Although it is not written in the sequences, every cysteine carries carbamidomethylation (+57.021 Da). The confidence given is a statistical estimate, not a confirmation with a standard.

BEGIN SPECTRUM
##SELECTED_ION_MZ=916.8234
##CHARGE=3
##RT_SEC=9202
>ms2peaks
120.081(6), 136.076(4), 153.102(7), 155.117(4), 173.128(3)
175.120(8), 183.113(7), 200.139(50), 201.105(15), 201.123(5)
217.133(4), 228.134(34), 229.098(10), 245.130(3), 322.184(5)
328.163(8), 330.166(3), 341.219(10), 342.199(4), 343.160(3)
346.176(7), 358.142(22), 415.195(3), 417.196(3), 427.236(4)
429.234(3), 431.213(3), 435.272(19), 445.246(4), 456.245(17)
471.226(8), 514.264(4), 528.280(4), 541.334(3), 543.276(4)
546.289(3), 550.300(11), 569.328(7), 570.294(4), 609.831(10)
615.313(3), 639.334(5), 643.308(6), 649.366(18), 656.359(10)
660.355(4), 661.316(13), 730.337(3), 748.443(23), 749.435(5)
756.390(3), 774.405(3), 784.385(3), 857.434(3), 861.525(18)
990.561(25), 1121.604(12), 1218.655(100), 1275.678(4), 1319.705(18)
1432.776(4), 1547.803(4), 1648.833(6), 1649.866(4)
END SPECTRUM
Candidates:
1. NILDLSPFTVTDLTPMEIVVDIFR [confident]
Chemical formula: C126H202N28O38S
Intensity explained: 88%
Bonds covered: 18 of 23
Source protein: H(+)/Cl(-) exchange transporter 5 (Clcn5, Q9WVD4)
Protein positions: 751-774
Protein's organism: Mus musculus
Observed mass: 2747.448 Da
Fragment matches:
  175.12 y1+
  322.18 y2+
  435.27 y3+
  550.30 y4+
  649.37 y5+
  748.44 y6+
  861.53 y7+
  990.56 y8+
  1121.60 y9+
  1218.66 y10+
  609.83 y10++
  1319.71 y11+
  660.36 y11++
  1432.78 y12+
  1547.80 y13+
  774.41 y13++
  228.13 b2+
  341.22 b3+
  456.25 b4+
  569.33 b5+
  656.36 b6+
  639.33 b6-NH3+
  200.14 a2+
  541.33 a5+
  173.13 internal LS-CO
  183.11 internal LS-H2O
  201.11 internal PM-CO
  201.12 internal LS
  217.13 internal PF-CO
  229.10 internal PM
  245.13 internal PF
  328.16 internal PFT-H2O
  330.17 internal TDL
  342.20 internal ILD
  346.18 internal PFT
  358.14 internal PME
  417.20 internal TVTD
  429.23 internal LDLS
  431.21 internal TDLT
  445.25 internal LSPF
  471.23 internal PMEI
  546.29 internal PFTVT
  570.29 internal PMEIV
  661.32 internal PFTVTD
  120.08 F immonium

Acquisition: Organism(s): Mus musculus. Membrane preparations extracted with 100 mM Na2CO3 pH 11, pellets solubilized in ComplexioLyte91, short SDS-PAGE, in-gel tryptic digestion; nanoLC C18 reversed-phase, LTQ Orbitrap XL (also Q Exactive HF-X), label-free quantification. Experimental condition: genotype: wild type; material: kidney; extract: integral membrane fraction (carbonate-extracted); time: adult. Digestion protease: trypsin.